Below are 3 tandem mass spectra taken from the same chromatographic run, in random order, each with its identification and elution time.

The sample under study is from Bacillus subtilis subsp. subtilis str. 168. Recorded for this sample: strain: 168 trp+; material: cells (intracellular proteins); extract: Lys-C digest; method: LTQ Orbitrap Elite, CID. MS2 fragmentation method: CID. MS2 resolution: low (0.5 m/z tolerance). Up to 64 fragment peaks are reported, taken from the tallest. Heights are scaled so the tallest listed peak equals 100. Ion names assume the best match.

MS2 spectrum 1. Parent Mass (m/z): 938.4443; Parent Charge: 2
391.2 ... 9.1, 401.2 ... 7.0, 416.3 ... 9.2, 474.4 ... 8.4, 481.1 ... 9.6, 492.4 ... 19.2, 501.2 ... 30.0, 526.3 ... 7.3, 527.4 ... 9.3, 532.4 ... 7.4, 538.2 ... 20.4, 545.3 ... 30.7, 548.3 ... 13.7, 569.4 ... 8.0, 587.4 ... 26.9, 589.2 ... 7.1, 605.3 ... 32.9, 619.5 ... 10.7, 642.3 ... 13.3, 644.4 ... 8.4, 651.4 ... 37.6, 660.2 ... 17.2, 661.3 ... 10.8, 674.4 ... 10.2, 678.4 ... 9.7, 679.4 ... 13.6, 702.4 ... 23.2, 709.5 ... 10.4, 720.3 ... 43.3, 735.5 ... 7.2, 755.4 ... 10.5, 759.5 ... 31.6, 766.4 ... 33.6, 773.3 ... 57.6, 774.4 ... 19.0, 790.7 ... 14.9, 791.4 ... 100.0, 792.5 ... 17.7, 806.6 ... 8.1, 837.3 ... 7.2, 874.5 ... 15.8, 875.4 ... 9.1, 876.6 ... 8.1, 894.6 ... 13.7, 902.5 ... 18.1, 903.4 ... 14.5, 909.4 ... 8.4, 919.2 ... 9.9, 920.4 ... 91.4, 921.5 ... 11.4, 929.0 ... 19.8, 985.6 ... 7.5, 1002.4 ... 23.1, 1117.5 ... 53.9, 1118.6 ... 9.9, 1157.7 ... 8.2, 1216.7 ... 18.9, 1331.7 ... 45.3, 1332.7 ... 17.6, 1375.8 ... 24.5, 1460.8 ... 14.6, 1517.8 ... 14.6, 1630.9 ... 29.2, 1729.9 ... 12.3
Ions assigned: 416.3 is y(4) | 545.3 is y(5) +E | 660.2 is y(6) +D | 759.5 is y(7) +V | 874.5 is y(8) +D | 1375.8 is y(12) | 501.2 is b(5) | 1002.4 is b(9) | 1117.5 is b(10) +D | 1216.7 is b(11) +V | 1331.7 is b(12) +D | 1460.8 is b(13) +E | 1517.8 is b(14) +G | 1630.9 is b(15) +I | 1729.9 is b(16) +V | 527.4 is y(5)-H2O | 644.4 is b(6)-NH3 | 773.3 is b(7)-NH3 | 985.6 is b(9)-NH3 | 774.4 is b(7)-NH3 isotope | 875.4 is y(8) isotope | 1118.6 is b(10) isotope | 1332.7 is b(12) isotope
Sequences that fit:
  RDGGDC[Carbamidomethyl]ELVDVDEGIVK [secure]
tR = 36.8 min

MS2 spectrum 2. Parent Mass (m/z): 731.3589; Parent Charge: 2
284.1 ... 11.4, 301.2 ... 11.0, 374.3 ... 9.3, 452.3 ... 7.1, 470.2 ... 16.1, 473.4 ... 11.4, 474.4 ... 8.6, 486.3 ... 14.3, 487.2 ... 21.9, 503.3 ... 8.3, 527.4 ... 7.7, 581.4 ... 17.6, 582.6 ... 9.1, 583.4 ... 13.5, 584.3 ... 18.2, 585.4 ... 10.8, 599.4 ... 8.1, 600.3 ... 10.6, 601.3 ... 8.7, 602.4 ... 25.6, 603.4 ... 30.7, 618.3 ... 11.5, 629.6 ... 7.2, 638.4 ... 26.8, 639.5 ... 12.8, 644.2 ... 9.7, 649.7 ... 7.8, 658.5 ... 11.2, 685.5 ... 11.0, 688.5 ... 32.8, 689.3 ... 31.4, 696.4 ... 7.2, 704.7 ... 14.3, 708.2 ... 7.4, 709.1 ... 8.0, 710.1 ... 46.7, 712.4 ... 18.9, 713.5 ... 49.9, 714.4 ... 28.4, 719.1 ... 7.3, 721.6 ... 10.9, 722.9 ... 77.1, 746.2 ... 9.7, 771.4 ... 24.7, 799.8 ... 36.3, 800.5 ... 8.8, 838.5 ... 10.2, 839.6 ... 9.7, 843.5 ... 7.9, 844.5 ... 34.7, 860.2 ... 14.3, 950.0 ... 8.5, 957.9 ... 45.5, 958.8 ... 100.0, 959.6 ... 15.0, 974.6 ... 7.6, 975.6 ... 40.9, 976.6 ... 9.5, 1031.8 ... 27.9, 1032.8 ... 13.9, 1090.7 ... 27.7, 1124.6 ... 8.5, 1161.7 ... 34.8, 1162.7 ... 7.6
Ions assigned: 374.3 is y(3) +ARK | 473.4 is y(4) +V | 602.4 is y(5) +E | 844.5 is y(7) +IE | 975.6 is y(8) +M | 1090.7 is y(9) +D | 1161.7 is y(10) +A | 581.4 is y(10)^2+ | 638.4 is y(11)^2+ +N | 301.2 is b(2) +WN | 487.2 is b(4) +AD | 618.3 is b(5) +M | 658.5 is b(11)^2+ | 284.1 is b(2)-NH3 | 470.2 is b(4)-NH3 | 600.3 is b(5)-H2O | 843.5 is b(7)-NH3 | 722.9 is p-H2O^2+ | 976.6 is y(8) isotope | 1162.7 is y(10) isotope
Sequences that fit:
  WNADMIEEVARK [secure]
tR = 35.9 min

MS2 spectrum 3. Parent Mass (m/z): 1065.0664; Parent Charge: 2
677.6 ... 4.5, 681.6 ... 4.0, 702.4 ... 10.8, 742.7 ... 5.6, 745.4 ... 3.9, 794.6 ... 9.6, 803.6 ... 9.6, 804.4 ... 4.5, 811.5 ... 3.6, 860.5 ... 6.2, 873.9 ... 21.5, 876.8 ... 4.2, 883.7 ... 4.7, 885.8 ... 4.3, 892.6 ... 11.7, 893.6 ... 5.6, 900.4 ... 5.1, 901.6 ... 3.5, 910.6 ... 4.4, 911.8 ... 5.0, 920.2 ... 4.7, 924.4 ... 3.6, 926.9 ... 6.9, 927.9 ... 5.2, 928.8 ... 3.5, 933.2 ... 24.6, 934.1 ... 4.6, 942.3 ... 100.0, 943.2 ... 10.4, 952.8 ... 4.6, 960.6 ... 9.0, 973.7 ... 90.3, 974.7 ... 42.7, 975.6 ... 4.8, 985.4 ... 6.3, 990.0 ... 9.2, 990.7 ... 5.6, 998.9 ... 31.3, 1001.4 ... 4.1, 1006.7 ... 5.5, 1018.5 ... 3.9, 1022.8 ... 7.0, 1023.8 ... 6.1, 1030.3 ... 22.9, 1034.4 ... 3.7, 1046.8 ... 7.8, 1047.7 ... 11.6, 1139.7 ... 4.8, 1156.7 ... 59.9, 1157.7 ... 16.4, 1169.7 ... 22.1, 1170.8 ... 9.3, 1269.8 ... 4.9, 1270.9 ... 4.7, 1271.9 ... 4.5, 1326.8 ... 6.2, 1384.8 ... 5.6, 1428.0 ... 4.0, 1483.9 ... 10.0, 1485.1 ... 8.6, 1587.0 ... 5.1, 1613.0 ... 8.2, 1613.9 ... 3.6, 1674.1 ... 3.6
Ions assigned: 745.4 is y(7) | 960.6 is y(9) +TN | 1156.7 is y(11) +PV | 1269.8 is y(12) +L | 1326.8 is y(13) +G | 702.4 is b(6) | 803.6 is b(7) +T | 860.5 is b(8) +G | 973.7 is b(9) +L | 1169.7 is b(11) +PV | 1384.8 is b(13) +TN | 1483.9 is b(14) +V | 1613.0 is b(15) +E | 892.6 is b(17)^2+ +GN | 942.3 is b(18)^2+ +V | 998.9 is b(19)^2+ +I | 933.2 is b(18)-H2O^2+ | 804.4 is b(7) isotope | 974.7 is b(9) isotope | 1157.7 is y(11) isotope | 1170.8 is b(11) isotope | 1485.1 is b(14) isotope | 1613.9 is b(15) isotope
Sequences that fit:
  RGVEFLTGLPVTNVEGNVID [secure]
tR = 54.7 min